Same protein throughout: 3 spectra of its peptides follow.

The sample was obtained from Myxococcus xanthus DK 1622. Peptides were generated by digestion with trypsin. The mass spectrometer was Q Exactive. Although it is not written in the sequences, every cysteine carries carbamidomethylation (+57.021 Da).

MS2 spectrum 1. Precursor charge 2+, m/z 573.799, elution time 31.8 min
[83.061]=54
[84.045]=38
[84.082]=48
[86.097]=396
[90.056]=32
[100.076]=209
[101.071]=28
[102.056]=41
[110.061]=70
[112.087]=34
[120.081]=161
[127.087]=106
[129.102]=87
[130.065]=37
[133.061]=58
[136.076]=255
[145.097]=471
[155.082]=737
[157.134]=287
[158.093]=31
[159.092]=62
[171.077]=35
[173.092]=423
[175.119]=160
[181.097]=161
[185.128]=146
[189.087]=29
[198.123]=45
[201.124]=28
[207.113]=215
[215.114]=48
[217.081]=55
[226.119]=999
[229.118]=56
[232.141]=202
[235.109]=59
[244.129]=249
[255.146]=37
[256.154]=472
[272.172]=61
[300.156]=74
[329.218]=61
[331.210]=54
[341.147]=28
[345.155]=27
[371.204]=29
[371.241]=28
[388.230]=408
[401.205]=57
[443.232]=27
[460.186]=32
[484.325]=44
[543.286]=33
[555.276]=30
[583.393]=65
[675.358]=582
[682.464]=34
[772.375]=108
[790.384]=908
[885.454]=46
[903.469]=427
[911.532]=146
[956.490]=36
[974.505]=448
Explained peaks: {"175.12": "y1+ +R", "232.14": "y2+ +G", "331.21": "y3+ +V", "388.23": "y4+ +G", "675.36": "y6+ +TW", "790.38": "y7+ +D", "903.47": "y8+ +L", "974.51": "y9+ +A", "173.09": "b2+ +AT", "244.13": "b3+ +A", "158.09": "y1-NH3+", "215.11": "y2-NH3+", "371.20": "y4-NH3+", "772.38": "y7-H2O+", "885.45": "y8-H2O+", "443.23": "y8-H2O++", "956.49": "y9-H2O+", "155.08": "b2-H2O+", "226.12": "b3-H2O+", "555.28": "b6-H2O+", "145.10": "a2+", "157.13": "int AL-CO", "185.13": "int AL", "189.09": "int DT-CO", "201.12": "int LD-CO", "217.08": "int DT", "229.12": "int LD", "300.16": "int ALD", "345.16": "int TWG", "401.21": "int TALD", "460.19": "int DTWG", "86.10": "imm L/I", "112.09": "imm R-NH3", "159.09": "imm W"}
Suggested sequence: ATALDTWGVGR (high)

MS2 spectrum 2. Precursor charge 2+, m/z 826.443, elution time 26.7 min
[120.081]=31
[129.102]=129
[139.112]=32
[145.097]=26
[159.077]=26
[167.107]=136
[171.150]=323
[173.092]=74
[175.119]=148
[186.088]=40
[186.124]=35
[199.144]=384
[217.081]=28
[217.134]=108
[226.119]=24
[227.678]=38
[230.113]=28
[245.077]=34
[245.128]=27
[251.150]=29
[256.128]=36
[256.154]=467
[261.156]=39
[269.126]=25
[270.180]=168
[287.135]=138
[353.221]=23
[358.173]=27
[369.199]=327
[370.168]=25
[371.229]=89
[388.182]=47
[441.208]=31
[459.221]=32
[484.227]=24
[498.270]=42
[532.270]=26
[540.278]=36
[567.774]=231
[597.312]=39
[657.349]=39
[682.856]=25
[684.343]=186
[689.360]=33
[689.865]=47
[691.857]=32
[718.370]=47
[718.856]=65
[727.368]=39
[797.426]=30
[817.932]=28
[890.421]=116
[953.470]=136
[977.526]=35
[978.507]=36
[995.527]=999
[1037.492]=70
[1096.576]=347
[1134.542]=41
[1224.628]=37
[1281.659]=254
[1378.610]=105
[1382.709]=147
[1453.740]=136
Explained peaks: {"175.12": "y1+ +R", "369.20": "y3+ +GH", "484.23": "y4+ +D", "597.31": "y5+ +L", "684.34": "y6+ +S", "797.43": "y7+ +L", "995.53": "y9+ +PT", "498.27": "y9++", "1096.58": "y10+ +T", "1224.63": "y11+ +Q", "1281.66": "y12+ +G", "1382.71": "y13+ +T", "691.86": "y13++", "1453.74": "y14+ +A", "727.37": "y14++", "199.14": "b2+ +VV", "270.18": "b3+ +A", "371.23": "b4+ +T", "657.35": "b7+ +GQT", "977.53": "y9-H2O+", "978.51": "y9-NH3+", "540.28": "y10-NH3++", "682.86": "y13-H2O++", "718.37": "y14-H2O++", "718.86": "y14-NH3++", "353.22": "b4-H2O+", "171.15": "a2+", "817.93": "p-NH3++", "145.10": "int AT-CO", "159.08": "int TG", "173.09": "int AT", "186.09": "int GQ", "230.11": "int QT", "269.13": "int TGQ-H2O", "287.14": "int TGQ", "358.17": "int ATGQ", "388.18": "int TGQT"}
Suggested sequence: VVATGQTPTLSLDGHR (high)

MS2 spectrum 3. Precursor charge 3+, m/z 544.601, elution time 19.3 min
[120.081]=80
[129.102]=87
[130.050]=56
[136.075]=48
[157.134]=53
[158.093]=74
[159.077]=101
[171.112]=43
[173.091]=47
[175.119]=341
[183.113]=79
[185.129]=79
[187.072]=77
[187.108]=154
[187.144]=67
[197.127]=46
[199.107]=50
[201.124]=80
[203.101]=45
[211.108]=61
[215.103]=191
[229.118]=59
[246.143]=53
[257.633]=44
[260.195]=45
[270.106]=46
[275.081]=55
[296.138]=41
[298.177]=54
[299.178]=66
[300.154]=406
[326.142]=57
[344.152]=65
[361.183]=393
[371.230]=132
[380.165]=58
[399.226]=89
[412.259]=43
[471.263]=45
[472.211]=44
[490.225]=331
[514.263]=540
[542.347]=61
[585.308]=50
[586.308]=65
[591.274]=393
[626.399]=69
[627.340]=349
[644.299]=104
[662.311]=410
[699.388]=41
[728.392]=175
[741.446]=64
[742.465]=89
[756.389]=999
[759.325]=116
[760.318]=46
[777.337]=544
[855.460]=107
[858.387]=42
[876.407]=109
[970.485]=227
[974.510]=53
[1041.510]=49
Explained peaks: {"175.12": "y1+ +R", "361.18": "y3+ +GE", "490.23": "y4+ +E", "591.27": "y5+ +T", "296.14": "y5++", "662.31": "y6+ +A", "777.34": "y7+ +D", "876.41": "y8+ +V", "514.26": "b4+", "257.63": "b4++", "627.34": "b5+ +I", "756.39": "b6+ +E", "855.46": "b7+ +V", "970.49": "b8+ +D", "158.09": "y1-NH3+", "472.21": "y4-H2O+", "644.30": "y6-H2O+", "759.33": "y7-H2O+", "760.32": "y7-NH3+", "380.17": "y7-H2O++", "728.39": "a6+", "159.08": "int DA-CO", "173.09": "int AT", "187.07": "int DA", "187.11": "int VD-CO", "201.12": "int DI-CO", "215.10": "int VD", "229.12": "int DI"}
Suggested sequence: LREDIEVDATEGER (high)

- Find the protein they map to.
  Lipoprotein (MXAN_5737, Q1D0E9).

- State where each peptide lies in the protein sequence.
  LREDIEVDATEGER (54-67), VVATGQTPTLSLDGHR (71-86), ATALDTWGVGR (166-176).

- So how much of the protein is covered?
  Coverage 21% (41/198 residues).